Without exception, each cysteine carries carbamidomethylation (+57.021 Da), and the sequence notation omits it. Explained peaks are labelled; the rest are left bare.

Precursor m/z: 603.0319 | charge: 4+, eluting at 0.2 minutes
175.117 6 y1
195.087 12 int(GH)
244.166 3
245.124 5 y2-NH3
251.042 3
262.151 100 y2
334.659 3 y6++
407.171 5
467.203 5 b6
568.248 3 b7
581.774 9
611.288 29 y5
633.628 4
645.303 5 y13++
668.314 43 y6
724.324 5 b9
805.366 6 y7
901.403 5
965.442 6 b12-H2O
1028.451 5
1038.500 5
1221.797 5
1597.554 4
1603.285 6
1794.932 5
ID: GAGSGHTGVTGTHGAPTGTHGPHDSR
Certainty: high, 90%
Calculated monoisotopic mass: 2408.0966 Da | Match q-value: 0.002 | Protein match: Uncharacterized protein (SMACR_08340, A0A8S8ZIX7) | Location: 279-304 | Taxon: Sordaria macrospora | Precursor neutral mass: 2408.098 Da | Order taken from the database: G1-H6, G8-V9, T10-H13, G14-T19, P22-D24

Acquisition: Source species: Sordaria macrospora. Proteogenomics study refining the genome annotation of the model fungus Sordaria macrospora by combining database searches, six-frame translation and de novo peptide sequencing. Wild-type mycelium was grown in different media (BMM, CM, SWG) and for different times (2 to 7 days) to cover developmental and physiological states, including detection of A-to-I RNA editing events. Sample conditions: strain: R19027 (wild type); genotype: wild type; genome: PRJNA391581; material: mycelium; time: 7 days; medium: BMM liquid medium; method: trypsin digestion, pH 8. Proteolysis was carried out with trypsin.